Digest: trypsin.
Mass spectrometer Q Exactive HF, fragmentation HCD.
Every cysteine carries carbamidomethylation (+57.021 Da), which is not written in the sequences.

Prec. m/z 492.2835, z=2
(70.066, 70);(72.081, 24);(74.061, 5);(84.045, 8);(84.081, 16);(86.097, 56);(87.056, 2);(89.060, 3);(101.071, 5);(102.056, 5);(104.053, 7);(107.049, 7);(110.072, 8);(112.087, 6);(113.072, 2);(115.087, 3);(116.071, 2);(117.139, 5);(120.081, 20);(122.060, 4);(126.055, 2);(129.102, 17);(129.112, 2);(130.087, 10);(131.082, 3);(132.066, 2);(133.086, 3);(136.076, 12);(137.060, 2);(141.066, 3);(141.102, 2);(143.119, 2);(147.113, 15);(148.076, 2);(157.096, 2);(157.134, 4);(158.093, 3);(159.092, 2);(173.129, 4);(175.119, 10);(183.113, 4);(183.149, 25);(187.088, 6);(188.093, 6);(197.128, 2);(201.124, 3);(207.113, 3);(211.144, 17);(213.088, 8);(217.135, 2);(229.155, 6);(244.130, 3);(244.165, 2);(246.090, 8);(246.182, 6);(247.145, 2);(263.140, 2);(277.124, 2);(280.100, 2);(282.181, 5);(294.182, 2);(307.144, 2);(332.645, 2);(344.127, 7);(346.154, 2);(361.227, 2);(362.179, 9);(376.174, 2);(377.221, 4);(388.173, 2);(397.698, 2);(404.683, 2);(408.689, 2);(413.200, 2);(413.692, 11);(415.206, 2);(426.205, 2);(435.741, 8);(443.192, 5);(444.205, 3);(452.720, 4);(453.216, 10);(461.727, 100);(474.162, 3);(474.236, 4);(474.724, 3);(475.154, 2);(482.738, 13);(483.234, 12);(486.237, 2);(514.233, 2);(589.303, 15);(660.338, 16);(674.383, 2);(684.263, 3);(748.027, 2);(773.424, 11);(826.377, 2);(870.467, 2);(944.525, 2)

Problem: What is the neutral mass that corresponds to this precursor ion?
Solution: 982.552 Da, found by subtracting 1.00728 from the m/z and multiplying the difference by 2.

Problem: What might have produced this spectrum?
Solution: LPLAPDMVK
Assignment confidence: 0.99

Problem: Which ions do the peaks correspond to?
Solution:
147.113: y1 +K
246.182: y2 +V
377.221: y3 +M
589.303: y5 +PD
660.338: y6 +A
773.424: y7 +L
870.467: y8 +P
435.741: y8^2
211.144: b2 +LP
129.102: y1-H2O
130.087: y1-NH3
229.155: y2-NH3
474.236: y4-H2O
183.149: a2
282.181: PLA internal
344.127: PDM internal
70.066: imm(P)
72.081: imm(V)
84.081: imm(K-NH3)
86.097: imm(L/I)
104.053: imm(M)

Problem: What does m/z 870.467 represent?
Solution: The ion y8 accounts for m/z 870.467: the last 8 residues (PLAPDMVK), charge 1+.

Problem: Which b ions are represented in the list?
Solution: b2.